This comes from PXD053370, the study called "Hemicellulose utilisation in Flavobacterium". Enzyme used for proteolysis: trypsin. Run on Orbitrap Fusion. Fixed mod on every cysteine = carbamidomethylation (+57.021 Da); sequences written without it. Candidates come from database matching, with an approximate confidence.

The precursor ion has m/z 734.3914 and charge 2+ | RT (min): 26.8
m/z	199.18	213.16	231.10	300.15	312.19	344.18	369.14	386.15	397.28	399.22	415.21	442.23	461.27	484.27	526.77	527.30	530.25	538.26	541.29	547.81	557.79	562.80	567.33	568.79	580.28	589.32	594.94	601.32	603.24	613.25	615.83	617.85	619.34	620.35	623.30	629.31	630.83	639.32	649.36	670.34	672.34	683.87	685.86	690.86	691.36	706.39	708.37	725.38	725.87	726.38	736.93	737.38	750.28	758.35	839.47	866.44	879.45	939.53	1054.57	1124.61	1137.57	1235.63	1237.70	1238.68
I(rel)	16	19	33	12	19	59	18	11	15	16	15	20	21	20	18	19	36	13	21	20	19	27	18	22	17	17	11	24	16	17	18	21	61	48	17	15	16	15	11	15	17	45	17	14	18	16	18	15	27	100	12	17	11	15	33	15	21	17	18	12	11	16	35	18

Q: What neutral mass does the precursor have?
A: 1466.768 Da [(m/z − 1.00728) × 2].

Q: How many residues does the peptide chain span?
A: 13 residues long.

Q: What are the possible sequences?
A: TEIADVIHQQVSK
ID confidence: high

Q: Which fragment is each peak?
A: 461.27 is y4, 589.32 is y5, 726.38 is y6, 839.47 is y7, 1124.61 is y10, 562.80 is y10++, 1237.70 is y11, 619.34 is y11++, 683.87 is y12++, 231.10 is b2, 344.18 is b3, 415.21 is b4, 530.25 is b5, 629.31 is b6, 879.45 is b8, 708.37 is y6-H2O, 601.32 is a6, 725.38 is p-H2O++, 725.87 is p-NH3++, 213.16 is internal-VI, 300.15 is internal-IAD, 399.22 is internal-IADV

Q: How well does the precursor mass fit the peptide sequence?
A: The calculated m/z equals 734.3937; accordingly, the error equals -3.2 ppm.

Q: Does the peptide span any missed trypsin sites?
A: No missed sites.

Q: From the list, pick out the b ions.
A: b2, b3, b4, b5, b6 and b8.

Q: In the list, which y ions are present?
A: y4, y5, y6, y7, y10, y11 and y12.